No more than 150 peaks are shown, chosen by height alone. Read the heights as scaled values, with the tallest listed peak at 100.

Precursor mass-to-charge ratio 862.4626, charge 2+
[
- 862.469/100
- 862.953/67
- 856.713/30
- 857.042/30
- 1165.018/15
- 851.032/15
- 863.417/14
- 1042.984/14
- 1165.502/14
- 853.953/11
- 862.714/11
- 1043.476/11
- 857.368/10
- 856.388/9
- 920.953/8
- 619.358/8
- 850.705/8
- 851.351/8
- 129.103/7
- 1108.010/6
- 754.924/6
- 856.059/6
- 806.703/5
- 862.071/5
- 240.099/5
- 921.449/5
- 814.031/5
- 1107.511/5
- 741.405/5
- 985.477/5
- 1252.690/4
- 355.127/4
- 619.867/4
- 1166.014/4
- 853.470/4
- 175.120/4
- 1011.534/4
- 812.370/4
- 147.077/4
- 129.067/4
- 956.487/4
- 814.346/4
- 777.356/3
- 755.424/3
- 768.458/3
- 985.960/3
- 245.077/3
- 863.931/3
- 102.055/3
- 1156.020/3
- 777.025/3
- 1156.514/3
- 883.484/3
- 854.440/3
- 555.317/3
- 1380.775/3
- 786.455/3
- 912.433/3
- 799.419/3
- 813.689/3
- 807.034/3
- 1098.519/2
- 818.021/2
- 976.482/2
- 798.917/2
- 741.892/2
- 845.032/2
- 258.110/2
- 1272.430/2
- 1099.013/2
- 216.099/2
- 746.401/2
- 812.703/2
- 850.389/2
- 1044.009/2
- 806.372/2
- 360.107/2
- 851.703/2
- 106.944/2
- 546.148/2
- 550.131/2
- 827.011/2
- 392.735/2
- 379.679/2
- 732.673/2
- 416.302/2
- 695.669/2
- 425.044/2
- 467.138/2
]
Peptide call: SQKQQLQDSHQKIR
Match confidence: 90%
Lower-ranked matches: n/a
Modifications: none
Chemical formula: C71H122N26O24
Monoisotopic mass: 1722.9125 Da
Intensity explained: 25%
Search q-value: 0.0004
Residues whose order the peaks leave open: S1-Q2, K3-Q4, Q5-L6, S9-Q11, K12-I13
Matched peaks:
m/z 175.120: y1
m/z 416.302: y3
m/z 768.458: y6
m/z 883.484: y7
m/z 1011.534: y8
m/z 1252.690: y10
m/z 754.924: y12++
m/z 216.099: b2
m/z 956.487: b8
m/z 746.401: y12-NH3++
m/z 853.470: parent-H2O++
m/z 853.953: parent-NH3++
m/z 862.469: parent++
m/z 755.424: y12++ isotope

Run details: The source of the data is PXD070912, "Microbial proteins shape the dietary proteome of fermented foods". Recorded for this sample: material: tempeh; extract: SDS lysate, S-Trap tryptic peptides. Peptides were produced with trypsin as the protease. The spectra come from Orbitrap Exploris 480, and fragmentation was by HCD.